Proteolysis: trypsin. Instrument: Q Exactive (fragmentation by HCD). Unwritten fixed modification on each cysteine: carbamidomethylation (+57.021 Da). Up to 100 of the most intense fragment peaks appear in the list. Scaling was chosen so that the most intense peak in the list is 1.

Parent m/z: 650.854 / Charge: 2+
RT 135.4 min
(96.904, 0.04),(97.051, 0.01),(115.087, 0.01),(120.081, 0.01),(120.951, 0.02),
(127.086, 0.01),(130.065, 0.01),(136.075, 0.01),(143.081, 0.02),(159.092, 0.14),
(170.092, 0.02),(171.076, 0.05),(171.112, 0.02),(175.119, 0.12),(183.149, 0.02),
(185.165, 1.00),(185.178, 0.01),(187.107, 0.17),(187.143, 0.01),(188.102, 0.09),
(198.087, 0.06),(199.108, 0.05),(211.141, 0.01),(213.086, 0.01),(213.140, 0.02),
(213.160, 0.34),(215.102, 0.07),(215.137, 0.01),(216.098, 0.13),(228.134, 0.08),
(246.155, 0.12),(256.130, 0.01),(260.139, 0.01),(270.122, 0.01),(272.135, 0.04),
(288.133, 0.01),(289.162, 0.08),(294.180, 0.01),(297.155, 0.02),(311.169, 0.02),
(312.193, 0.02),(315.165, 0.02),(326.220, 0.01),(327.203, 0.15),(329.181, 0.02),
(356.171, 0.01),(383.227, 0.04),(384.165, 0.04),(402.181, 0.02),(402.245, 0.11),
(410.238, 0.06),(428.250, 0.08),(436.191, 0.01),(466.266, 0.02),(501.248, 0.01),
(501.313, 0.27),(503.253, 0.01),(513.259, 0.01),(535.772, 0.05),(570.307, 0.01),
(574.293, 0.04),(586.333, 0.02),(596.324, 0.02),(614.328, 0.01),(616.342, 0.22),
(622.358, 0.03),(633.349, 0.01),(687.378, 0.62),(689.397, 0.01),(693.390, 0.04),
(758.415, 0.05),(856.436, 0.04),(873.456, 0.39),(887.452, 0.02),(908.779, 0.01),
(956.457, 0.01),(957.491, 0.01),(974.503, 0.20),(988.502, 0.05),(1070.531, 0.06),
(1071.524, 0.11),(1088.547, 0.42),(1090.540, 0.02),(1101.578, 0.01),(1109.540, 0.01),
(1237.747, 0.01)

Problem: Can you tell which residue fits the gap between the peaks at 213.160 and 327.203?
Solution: Gap: 114.043 | Match: asparagine (N) | Residue mass: 114.043

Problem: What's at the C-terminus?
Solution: Arginine (R)

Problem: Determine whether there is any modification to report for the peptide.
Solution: No modification to report.

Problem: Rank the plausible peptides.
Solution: VINTWADVINR, probability 99%

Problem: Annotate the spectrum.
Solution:
- y(1), 175.119
- y(2), 289.162
- y(3), 402.245
- y(4), 501.313
- y(5), 616.342
- y(6), 687.378
- y(7), 873.456
- y(8), 974.503
- y(9), 1088.547
- b(2), 213.160
- b(3), 327.203
- b(4), 428.250
- b(5), 614.328
- y(2)-NH3, 272.135
- y(7)-NH3, 856.436
- y(9)-H2O, 1070.531
- y(9)-NH3, 1071.524
- y(9)-H2O++, 535.772
- b(4)-H2O, 410.238
- b(5)-H2O, 596.324
- a(2), 185.165
- a(5), 586.333
- internal-DV-CO, 187.107
- internal-NT-CO, 188.102
- internal-NT-H2O, 198.087
- internal-DV, 215.102
- internal-NT, 216.098
- internal-IN, 228.134
- internal-TW-CO, 260.139
- internal-TW-H2O, 270.122
- internal-TW, 288.133
- internal-INT-H2O, 311.169
- internal-INT, 329.181
- imm. W, 159.092

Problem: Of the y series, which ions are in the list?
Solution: y1, y2, y3, y4, y5, y6, y7, y8 and y9.

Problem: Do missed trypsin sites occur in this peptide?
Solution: None were missed.

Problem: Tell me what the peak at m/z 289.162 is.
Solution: m/z 289.162 is due to y(2), that is, the last 2 residues (NR), charge 1+.